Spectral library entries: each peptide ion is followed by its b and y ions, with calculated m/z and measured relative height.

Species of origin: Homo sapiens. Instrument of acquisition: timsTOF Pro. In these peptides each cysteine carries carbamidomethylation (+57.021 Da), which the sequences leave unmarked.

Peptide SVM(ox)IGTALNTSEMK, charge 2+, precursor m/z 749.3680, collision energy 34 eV
	mz[278.15]=0.992 y2
	mz[595.28]=0.550 y5
	mz[676.33]=1.000 b7
	mz[903.46]=0.573 b9
	mz[994.49]=0.573 y9

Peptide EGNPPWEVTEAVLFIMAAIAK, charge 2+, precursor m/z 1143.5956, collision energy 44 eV
	mz[398.17]=1.000 b4
	mz[402.27]=0.222 y4
	mz[604.35]=0.374 y6
	mz[681.30]=0.616 b6
	mz[717.43]=0.475 y7
	mz[810.34]=0.646 b7
	mz[864.50]=0.808 y8
	mz[977.59]=0.748 y9
	mz[1147.69]=0.424 y11
	mz[1210.54]=0.091 b11
	mz[1476.85]=0.616 y14

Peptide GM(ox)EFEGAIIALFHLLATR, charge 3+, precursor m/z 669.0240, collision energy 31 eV
	mz[334.11]=0.799 b3
	mz[347.20]=0.545 y3
	mz[429.25]=0.386 y7++
	mz[460.29]=0.815 y4
	mz[481.18]=0.492 b4
	mz[485.80]=0.455 y8++
	mz[521.31]=1.000 y9++
	mz[573.37]=0.354 y5
	mz[577.86]=0.513 y10++
	mz[610.22]=0.392 b5
	mz[634.40]=0.534 y11++
	mz[669.92]=0.397 y12++
	mz[698.43]=0.598 y13++
	mz[710.43]=0.741 y6
	mz[762.95]=0.667 y14++
	mz[836.48]=0.566 y15++
	mz[857.50]=0.254 y7
	mz[901.00]=0.672 y16++
	mz[970.58]=0.460 y8
	mz[1041.62]=0.444 y9
	mz[1148.57]=0.376 b11
	mz[1154.70]=0.249 y10

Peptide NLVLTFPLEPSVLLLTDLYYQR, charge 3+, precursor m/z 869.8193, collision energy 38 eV
	mz[466.24]=1.000 y3
	mz[541.33]=0.959 b5
	mz[857.42]=0.507 y6
	mz[898.54]=0.822 b8
	mz[1071.55]=1.000 y8

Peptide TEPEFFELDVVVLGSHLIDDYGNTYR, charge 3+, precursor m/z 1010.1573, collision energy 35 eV
	mz[231.10]=0.930 b2
	mz[604.26]=1.000 b5
	mz[610.29]=0.461 y5
	mz[751.33]=0.650 b6
	mz[773.36]=0.706 y6
	mz[888.38]=0.322 y7
	mz[1003.41]=0.371 y8
	mz[1116.50]=0.441 y9
	mz[1139.57]=0.147 y20++
	mz[1213.11]=0.594 y21++
	mz[1286.64]=0.727 y22++

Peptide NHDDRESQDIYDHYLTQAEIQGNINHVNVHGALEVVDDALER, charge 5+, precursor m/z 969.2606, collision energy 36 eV
	mz[488.28]=0.826 y4
	mz[603.31]=0.431 y5
	mz[605.76]=1.000 b10++
	mz[712.36]=0.688 y13++
	mz[718.34]=0.507 y6
	mz[767.31]=0.729 b6
	mz[817.41]=0.500 y7
	mz[916.47]=0.069 y8
	mz[936.98]=0.778 y17++
	mz[1045.52]=0.542 y9
	mz[1050.55]=0.458 y19++
	mz[1101.48]=0.347 b18++
	mz[1107.57]=0.618 y20++
	mz[1166.00]=0.750 b19++
	mz[1222.54]=0.403 b20++
	mz[1286.57]=0.306 b21++

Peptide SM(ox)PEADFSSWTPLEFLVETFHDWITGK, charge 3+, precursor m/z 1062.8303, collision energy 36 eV
	mz[532.21]=0.725 b5
	mz[881.33]=0.637 b8
	mz[917.97]=0.857 y15++
	mz[968.37]=0.242 b9
	mz[1017.02]=0.692 y17++
	mz[1154.45]=0.912 b10
	mz[1328.14]=1.000 y22++
	mz[1476.71]=0.758 y25++

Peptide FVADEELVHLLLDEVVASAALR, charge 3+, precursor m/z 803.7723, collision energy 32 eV
	mz[288.20]=0.367 y2
	mz[359.24]=0.276 y3
	mz[430.28]=1.000 y4
	mz[433.21]=0.302 b4
	mz[515.78]=0.548 y10++
	mz[517.31]=0.563 y5
	mz[520.76]=0.477 b9++
	mz[577.30]=0.422 b10++
	mz[588.35]=0.407 y6
	mz[687.41]=0.769 y7
	mz[690.38]=0.502 b12++
	mz[747.90]=0.050 b13++
	mz[786.48]=0.256 y8
	mz[804.38]=0.437 b7
	mz[812.42]=0.342 b14++
	mz[861.95]=0.337 b15++
	mz[903.45]=0.332 b8
	mz[989.05]=0.342 y18++
	mz[990.52]=0.286 b18++
	mz[1030.55]=0.226 y10
	mz[1046.57]=0.231 y19++
	mz[1082.09]=0.347 y20++
	mz[1143.64]=0.196 y11
	mz[1266.67]=0.307 b11

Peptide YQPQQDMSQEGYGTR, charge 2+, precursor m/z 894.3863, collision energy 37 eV
	mz[292.13]=1.000 b2
	mz[333.19]=0.406 y3
	mz[389.18]=0.333 b3
	mz[553.27]=0.514 y5
	mz[682.32]=0.910 y6
	mz[810.37]=0.676 y7
	mz[897.41]=0.225 y8
	mz[978.40]=0.459 b8
	mz[1271.53]=0.198 y11
	mz[1399.59]=0.270 y12

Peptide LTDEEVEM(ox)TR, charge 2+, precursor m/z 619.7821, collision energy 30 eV
	mz[330.17]=0.438 b3
	mz[423.20]=0.205 y3
	mz[459.21]=0.713 b4
	mz[552.24]=0.299 y4
	mz[588.25]=0.107 b5
	mz[651.31]=1.000 y5
	mz[687.32]=0.152 b6
	mz[780.36]=0.660 y6
	mz[909.40]=0.307 y7
	mz[1024.43]=0.406 y8
	mz[1125.47]=0.197 y9